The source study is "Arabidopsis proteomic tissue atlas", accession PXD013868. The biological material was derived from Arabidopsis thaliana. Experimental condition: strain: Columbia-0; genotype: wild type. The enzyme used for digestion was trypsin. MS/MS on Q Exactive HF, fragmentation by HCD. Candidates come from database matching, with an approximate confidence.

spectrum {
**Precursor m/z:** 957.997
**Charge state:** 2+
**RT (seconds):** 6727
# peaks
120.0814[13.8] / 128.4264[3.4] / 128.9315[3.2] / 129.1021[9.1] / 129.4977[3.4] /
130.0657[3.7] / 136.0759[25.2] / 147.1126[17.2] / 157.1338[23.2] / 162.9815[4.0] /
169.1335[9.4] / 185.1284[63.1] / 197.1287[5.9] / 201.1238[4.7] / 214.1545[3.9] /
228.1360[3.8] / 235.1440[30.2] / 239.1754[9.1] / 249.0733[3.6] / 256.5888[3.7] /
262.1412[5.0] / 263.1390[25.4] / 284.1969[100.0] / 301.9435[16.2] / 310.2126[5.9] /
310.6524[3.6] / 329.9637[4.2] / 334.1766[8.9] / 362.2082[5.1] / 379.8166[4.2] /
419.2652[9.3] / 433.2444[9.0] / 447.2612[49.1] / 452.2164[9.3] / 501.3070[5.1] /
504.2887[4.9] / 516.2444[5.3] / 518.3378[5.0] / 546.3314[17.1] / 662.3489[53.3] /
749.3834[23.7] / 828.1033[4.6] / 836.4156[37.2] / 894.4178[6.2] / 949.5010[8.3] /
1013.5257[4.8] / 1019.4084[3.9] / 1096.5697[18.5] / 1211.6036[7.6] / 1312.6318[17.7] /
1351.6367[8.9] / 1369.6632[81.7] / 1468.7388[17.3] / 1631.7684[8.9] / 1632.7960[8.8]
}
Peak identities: {"147.11": "y1 +K", "262.14": "y2 +D", "452.22": "y3 +W[Trp->Kynurenin]", "662.35": "y5 +PL", "749.38": "y6 +S", "836.42": "y7 +S", "949.50": "y8 +L", "1096.57": "y9 +F", "1211.60": "y10 +D", "1312.63": "y11 +T", "1369.66": "y12 +G", "1468.74": "y13 +V", "185.13": "b2 +AL", "284.20": "b3 +V", "447.26": "b4 +Y", "546.33": "b5 +V", "129.10": "y1-H2O", "1351.64": "y12-H2O", "157.13": "a2", "419.27": "a4", "518.34": "a5", "201.12": "int. LS", "235.14": "int. VY-CO", "263.14": "int. VY", "362.21": "int. VYV", "516.24": "int. PLW[Trp->Kynurenin]D", "120.08": "immonium F", "136.08": "immonium Y"}
Candidate: ALVYVGTDFLSSPLW[Trp->Kynurenin]DK (confidence 0.90)
PTMs: oxidation to kynurenine on W15; Formula: C90H135N19O27; Theoretical neutral mass: 1913.9775 Da; Share of listed intensity explained: 82%; Cleavages seen: 14 of 16; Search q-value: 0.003